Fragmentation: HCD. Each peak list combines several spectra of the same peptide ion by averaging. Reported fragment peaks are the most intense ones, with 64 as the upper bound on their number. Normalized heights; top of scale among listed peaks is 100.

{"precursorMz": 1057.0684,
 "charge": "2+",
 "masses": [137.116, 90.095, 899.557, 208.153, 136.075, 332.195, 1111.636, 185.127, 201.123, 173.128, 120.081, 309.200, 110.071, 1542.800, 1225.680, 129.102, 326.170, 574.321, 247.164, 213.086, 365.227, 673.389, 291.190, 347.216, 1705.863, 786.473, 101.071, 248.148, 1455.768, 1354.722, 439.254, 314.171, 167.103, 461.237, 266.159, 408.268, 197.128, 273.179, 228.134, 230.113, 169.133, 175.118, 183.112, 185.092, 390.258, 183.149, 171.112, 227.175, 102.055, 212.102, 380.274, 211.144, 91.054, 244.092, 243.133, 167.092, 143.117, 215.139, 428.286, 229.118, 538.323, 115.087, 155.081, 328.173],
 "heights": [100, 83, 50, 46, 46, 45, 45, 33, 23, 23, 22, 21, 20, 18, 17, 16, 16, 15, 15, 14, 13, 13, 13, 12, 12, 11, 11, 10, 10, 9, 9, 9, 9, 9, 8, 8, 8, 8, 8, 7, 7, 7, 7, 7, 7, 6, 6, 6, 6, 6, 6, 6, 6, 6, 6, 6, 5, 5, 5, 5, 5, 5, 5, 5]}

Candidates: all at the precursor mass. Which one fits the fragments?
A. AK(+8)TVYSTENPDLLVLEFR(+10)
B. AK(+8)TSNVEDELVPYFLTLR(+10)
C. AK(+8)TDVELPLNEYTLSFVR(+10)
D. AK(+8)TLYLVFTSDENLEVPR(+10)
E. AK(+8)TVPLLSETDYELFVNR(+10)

AK(+8)TVYSTENPDLLVLEFR(+10), labeled A. Matched b and y ions by option: 16 for A, 3 for B, 3 for C, 3 for D and 6 for E.

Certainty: 99%
Assigned peaks:
899.557,y7
208.153,b2
136.075,imm(Y)
332.195,y2
1111.636,y9
185.127,y1
201.123,int TV
173.128,int TV-CO
120.081,imm(F)
309.200,b3
1542.800,y13
1225.680,y10
326.170,int PDL
574.321,y4
213.086,int PD
673.389,y5
291.190,b3-H2O
1705.863,y14
786.473,y6
1455.768,y12
1354.722,y11
439.254,int PDLL
461.237,y3
408.268,b4
183.112,int TV-H2O
185.092,int PD-CO
390.258,b4-H2O
227.175,int LL
102.055,imm(E)
212.102,int NP
380.274,a4
244.092,int EN
243.133,int LE
215.139,int LE-CO
229.118,int DL
538.323,int PDLLV